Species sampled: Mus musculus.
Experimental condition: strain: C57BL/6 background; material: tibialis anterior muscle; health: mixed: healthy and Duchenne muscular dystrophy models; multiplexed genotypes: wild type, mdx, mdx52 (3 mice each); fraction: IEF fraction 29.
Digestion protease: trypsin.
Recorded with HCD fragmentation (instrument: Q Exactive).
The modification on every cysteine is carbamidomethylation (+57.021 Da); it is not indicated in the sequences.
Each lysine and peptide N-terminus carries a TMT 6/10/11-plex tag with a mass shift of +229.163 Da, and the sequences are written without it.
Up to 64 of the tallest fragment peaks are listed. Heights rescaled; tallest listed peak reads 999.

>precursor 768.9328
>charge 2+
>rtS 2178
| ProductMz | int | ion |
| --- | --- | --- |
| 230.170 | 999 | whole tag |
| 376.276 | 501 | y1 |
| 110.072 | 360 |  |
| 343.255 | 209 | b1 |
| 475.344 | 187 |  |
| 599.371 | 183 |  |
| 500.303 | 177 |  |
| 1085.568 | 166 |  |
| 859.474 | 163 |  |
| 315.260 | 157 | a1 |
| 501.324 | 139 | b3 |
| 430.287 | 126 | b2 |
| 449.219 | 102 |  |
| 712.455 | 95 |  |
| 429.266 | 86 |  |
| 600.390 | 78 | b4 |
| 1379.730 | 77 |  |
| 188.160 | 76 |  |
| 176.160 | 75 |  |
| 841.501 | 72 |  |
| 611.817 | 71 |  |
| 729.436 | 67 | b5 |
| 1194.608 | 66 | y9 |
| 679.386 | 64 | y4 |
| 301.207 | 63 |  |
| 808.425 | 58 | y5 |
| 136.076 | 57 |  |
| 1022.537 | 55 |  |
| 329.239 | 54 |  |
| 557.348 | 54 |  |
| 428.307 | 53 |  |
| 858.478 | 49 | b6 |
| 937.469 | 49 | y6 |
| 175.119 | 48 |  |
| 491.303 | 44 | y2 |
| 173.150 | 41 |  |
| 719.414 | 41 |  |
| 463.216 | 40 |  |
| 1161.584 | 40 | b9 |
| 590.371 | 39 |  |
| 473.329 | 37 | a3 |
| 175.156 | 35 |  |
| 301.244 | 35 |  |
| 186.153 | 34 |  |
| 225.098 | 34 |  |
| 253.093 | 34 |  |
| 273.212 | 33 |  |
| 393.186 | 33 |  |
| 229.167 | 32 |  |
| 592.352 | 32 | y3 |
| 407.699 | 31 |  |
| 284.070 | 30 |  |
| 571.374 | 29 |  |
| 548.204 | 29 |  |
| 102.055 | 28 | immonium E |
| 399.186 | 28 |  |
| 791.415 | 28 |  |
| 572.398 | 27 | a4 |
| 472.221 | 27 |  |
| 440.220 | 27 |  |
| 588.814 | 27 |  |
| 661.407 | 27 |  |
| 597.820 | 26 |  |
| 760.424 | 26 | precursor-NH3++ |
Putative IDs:
* LSAVEESTDK | confident
Modified residues: only the fixed ones; Chemical formula: C60[13C]8H115N13[15N]2O24; Theoretical neutral mass: 1535.8448 Da; Bonds covered: 9 of 9; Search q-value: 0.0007; Protein: Mixed lineage kinase domain-like protein (Mlkl, Q9D2Y4); Position in protein: 461-470; Measured neutral mass: 1535.851 Da; Stretches of unproven order: none